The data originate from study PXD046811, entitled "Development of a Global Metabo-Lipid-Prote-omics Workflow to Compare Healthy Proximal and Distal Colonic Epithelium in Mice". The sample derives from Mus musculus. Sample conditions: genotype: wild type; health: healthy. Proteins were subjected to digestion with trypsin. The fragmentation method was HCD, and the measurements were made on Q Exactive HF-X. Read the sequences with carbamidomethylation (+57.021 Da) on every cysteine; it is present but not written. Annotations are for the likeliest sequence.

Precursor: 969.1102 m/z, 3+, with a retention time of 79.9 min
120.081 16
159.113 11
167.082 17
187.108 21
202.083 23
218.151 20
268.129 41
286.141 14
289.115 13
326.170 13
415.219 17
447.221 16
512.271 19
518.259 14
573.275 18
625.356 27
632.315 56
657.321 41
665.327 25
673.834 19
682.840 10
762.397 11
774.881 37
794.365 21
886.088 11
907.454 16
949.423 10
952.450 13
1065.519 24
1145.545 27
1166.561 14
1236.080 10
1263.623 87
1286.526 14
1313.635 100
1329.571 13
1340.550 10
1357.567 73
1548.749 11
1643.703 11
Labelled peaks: {"1263.623": "y13", "1357.567": "b12", "632.315": "y13²⁺", "268.129": "int. PST-H2O", "774.881": "y16²⁺", "665.327": "y7", "1065.519": "y11", "202.083": "b2", "794.365": "y8", "218.151": "y2", "673.834": "y14-H2O²⁺", "907.454": "y9", "120.081": "imm. F", "447.221": "y5", "518.259": "y6", "1286.526": "b11", "286.141": "int. PST", "1166.561": "y12", "289.115": "b3", "1329.571": "a12", "1548.749": "y16", "682.840": "y14²⁺", "949.423": "b18²⁺", "1340.550": "b12-NH3"}
Top hit: SNSFSDEREFSAPSTPTGTLEFAGGDAK (confident)
PTMs: none; Formula: C124H185N33O48; Cleavages seen: 15 of 27; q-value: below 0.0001; Protein's organism: Mus musculus; Measured neutral mass: 2904.309 Da
Likely co-fragmented peptide: SVIDPIPAPVGDSNVDSGAK (2+, m/z 969.49): b2 187.108, b4 415.219, b5 512.271, b6 625.356, y12 1145.545, y14 1313.635